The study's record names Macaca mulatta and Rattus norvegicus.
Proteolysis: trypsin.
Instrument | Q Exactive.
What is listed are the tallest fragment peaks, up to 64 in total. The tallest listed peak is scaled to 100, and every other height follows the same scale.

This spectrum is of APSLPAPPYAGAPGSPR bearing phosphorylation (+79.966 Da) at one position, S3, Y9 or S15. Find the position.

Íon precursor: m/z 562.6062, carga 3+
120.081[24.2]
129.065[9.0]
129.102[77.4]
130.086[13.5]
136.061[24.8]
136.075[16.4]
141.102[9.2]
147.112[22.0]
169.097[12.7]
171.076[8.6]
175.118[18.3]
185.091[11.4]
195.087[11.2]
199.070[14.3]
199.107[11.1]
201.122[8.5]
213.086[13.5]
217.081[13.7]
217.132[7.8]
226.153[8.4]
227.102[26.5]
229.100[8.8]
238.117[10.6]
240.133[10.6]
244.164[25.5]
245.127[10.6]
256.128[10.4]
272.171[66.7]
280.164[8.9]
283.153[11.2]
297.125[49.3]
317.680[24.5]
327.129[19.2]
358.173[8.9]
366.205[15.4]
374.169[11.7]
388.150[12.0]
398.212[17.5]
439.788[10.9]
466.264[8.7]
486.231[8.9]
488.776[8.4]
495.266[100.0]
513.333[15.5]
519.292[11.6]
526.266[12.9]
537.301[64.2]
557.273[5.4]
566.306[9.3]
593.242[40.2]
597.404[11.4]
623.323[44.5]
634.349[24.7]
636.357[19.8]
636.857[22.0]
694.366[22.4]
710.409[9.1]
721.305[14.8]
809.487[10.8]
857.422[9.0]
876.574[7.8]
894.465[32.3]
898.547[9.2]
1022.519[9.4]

S15 bears the modification, and the peptide is APSLPAPPYAGAPGS(ph)PR. The signal assigned to y5^2 at 297.125, y5 at 593.242 and b9 at 894.465 is compatible with S15 and not with Y9. y5^2 at 297.125, b6 at 537.301 and y5 at 593.242 can be matched with the modification on S15, but not with it on S3.

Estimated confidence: 99%
Matched peaks: {"y1": 175.118, "y2": 272.171, "y5": 593.242, "y5^2": 297.125, "y7": 721.305, "b2": 169.097, "b3": 256.128, "b5": 466.264, "b6": 537.301, "b7": 634.349, "b9": 894.465, "b11": 1022.519, "y4-98": 398.212, "y5-98": 495.266, "y6-98": 566.306, "y7-98": 623.323, "y8-98": 694.366, "y9-98": 857.422, "y11-98^2": 526.266, "b3-18": 238.117, "b6-18": 519.292, "a2": 141.102, "int. AG": 129.065, "int. PS": 185.091, "int. SL": 201.122, "int. PPY": 358.173, "int. PPYAG": 486.231, "int. PPYAGA": 557.273, "imm Y": 136.075}